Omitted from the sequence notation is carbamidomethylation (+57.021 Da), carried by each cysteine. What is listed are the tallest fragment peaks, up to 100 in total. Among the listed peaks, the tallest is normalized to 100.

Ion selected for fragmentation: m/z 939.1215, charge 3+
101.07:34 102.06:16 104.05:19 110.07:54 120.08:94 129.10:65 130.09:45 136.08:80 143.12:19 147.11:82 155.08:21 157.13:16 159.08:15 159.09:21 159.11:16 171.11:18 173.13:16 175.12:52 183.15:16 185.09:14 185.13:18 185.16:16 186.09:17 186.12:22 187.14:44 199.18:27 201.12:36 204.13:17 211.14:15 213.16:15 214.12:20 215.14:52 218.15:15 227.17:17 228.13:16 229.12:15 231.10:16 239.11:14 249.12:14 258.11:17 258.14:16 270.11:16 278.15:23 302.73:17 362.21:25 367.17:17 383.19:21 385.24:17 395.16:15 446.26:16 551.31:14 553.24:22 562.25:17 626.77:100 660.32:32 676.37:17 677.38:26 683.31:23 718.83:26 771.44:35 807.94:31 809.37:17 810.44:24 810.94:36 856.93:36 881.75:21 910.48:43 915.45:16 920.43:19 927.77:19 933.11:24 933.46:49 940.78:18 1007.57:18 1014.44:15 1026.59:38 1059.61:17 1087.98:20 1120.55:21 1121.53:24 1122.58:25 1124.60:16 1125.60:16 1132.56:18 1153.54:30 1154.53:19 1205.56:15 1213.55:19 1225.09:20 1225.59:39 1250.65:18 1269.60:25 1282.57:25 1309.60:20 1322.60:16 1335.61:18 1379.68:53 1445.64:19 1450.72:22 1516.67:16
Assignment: ATGHGEHFSAQELAEQDAFLREIMK (prob. 0.99)
Elemental formula: C122H187N35O40S
Precursor mass error: +1.1 ppm
Protein match: Uridylate-specific endoribonuclease (ENDOU, P21128)
Residues: 212-236
Precursor neutral mass: 2814.343 Da
Order taken from the database: A1-T2, G3-H4, G5-E6, H7-Q11, A18-L20, R21-I23
Ions assigned: y(1) = 147.11; y(2) = 278.15; y(5) = 676.37; y(8) = 1007.57; y(9) = 1122.58; y(10) = 1250.65; y(11) = 1379.68; y(12) = 1450.72; y(21) 2+ = 1225.09; y(23) 3+ = 881.75; b(4) = 367.17; b(6) = 553.24; b(11) 2+ = 562.25; b(12) 2+ = 626.77; b(13) 2+ = 683.31; b(14) 2+ = 718.83; b(23) 2+ = 1269.60; y(1)-H2O = 129.10; y(1)-NH3 = 130.09; y(6)-H2O = 771.44; b(2)-H2O = 155.08; p-H2O 3+ = 933.11; p-NH3 3+ = 933.46; imm. Q = 101.07; imm. E = 102.06; imm. M = 104.05; imm. H = 110.07; imm. F = 120.08; y(21) 2+ isotope = 1225.59

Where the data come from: Sample from Homo sapiens. Recorded for this sample: material: saliva; clinical group: healthy; fraction: 3. Protein digestion was performed with trypsin. Fragmentation type: HCD.